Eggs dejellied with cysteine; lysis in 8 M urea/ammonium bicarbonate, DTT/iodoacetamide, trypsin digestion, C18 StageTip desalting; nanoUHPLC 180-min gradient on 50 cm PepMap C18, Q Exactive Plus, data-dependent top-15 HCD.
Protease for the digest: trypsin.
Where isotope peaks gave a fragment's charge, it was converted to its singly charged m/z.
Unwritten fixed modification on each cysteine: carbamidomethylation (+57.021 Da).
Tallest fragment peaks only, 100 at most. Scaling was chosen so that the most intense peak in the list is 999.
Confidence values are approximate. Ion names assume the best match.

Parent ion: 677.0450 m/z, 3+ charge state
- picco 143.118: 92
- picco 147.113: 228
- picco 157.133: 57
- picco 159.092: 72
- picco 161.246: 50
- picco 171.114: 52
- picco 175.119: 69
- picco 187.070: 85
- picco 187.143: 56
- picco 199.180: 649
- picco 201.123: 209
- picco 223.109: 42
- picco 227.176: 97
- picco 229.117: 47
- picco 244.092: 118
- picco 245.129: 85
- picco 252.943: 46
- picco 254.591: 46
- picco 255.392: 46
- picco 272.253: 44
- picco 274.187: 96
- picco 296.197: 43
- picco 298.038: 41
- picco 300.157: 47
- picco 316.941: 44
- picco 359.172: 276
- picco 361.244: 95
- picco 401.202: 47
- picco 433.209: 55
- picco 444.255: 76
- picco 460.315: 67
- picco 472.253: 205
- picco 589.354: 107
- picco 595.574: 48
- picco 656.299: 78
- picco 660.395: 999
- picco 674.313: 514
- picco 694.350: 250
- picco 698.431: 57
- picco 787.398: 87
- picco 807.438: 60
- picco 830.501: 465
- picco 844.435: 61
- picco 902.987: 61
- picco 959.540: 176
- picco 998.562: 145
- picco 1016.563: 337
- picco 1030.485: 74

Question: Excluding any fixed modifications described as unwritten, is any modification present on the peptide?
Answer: No, none.

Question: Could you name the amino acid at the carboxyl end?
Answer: Lysine (K).

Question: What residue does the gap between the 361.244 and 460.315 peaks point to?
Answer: The gap is 99.071, which matches valine (V), residue mass 99.068.

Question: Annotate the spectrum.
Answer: 147.113: y1 +K, 361.244: y3 +TI, 460.315: y4 +V, 589.354: y5 +E, 660.395: y6 +A, 830.501: y8 +GI, 959.540: y9 +E, 1016.563: y10 +G, 227.176: b2 +II, 698.431: b6, 998.562: y10-H2O, 844.435: y16-H2O++, 199.180: a2, 143.118: int IG-CO, 171.114: int IG, 187.070: int GE, 201.123: int LS, 229.117: int DI, 244.092: int GEG, 245.129: int PF, 300.157: int IGE, 359.172: int PFN, 401.202: int AEVT, 472.253: int IPFN, 674.313: int PFNLSD

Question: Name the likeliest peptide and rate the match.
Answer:
1) IIPFNLSDIGEGIAEVTIK 99%

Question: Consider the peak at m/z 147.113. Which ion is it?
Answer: For m/z 147.113, the assignment is y1: the last residue (K), charge 1+.

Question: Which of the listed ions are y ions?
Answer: y1, y3, y4, y5, y6, y8, y9 and y10.

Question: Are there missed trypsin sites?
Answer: None present.